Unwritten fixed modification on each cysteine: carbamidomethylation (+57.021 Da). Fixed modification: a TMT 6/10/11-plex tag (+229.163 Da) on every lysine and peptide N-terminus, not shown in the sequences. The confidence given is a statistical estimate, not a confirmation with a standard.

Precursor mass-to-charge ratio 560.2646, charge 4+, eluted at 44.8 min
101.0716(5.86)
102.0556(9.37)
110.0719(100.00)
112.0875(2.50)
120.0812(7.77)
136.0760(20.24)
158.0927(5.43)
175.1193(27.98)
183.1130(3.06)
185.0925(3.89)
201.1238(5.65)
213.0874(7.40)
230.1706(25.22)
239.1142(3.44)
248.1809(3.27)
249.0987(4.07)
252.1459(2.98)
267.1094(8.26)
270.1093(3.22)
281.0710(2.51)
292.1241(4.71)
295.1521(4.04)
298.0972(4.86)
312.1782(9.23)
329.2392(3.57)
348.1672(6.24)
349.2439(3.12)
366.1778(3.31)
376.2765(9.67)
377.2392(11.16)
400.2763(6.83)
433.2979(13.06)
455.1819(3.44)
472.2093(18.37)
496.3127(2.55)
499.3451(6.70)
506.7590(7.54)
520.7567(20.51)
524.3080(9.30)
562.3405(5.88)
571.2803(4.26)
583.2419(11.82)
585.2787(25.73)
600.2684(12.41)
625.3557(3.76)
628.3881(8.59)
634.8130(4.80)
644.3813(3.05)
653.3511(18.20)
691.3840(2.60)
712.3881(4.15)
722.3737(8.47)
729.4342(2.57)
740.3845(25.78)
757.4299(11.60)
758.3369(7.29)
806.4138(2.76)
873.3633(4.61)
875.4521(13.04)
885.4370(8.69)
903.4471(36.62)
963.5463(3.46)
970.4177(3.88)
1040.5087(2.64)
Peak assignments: 175.1193 [y1 +R], 312.1782 [y2 +H], 472.2093 [y3 +C], 600.2684 [y4 +Q], 758.3369 [y6 +GT], 873.3633 [y7 +D], 970.4177 [y8 +P], 377.2392 [b1 +F], 524.3080 [b2 +F], 653.3511 [b3 +E], 740.3845 [b4 +S], 903.4471 [b5 +Y], 1040.5087 [b6 +H], 520.7567 [b6^2], 585.2787 [b7^2 +E], 634.8130 [b8^2 +V], 158.0927 [y1-NH3], 295.1521 [y2-NH3], 455.1819 [y3-NH3], 583.2419 [y4-NH3], 292.1241 [y4-NH3^2], 722.3737 [b4-H2O], 885.4370 [b5-H2O], 349.2439 [a1], 496.3127 [a2], 625.3557 [a3], 712.3881 [a4], 875.4521 [a5], 185.0925 [PD-CO internal], 213.0874 [PD internal], 239.1142 [HE-CO internal], 249.0987 [HE-H2O internal], 267.1094 [HE internal], 270.1093 [PDG internal], 298.0972 [CH internal], 348.1672 [HEV-H2O internal], 366.1778 [HEV internal], 101.0716 [imm. Q], 102.0556 [imm. E], 110.0719 [imm. H], 112.0875 [imm. R-NH3], 120.0812 [imm. F], 136.0760 [imm. Y], 230.1706 [intact tag]
Likeliest peptide: FFESYHEVPDGTQCHR - 0.99
Elemental formula: C96[13C]4H141N26[15N]O30S
Calculated monoisotopic mass: 2237.0163 Da
Precursor mass error: +5.8 ppm
Explained intensity: 83%
Bond coverage: 14 of 15
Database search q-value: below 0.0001
Protein match: NADH dehydrogenase [ubiquinone] 1 alpha subcomplex subunit 11 (Ndufa11, Q9D8B4)
Species: Mus musculus
Observed mass: 2237.029 Da

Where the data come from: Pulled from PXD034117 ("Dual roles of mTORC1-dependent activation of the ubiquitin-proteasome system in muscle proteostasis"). Species sampled: Mus musculus. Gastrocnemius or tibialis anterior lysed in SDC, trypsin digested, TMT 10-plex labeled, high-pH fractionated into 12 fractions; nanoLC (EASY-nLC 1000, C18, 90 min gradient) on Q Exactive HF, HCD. Cleaved with trypsin. Instrument | Q Exactive HF.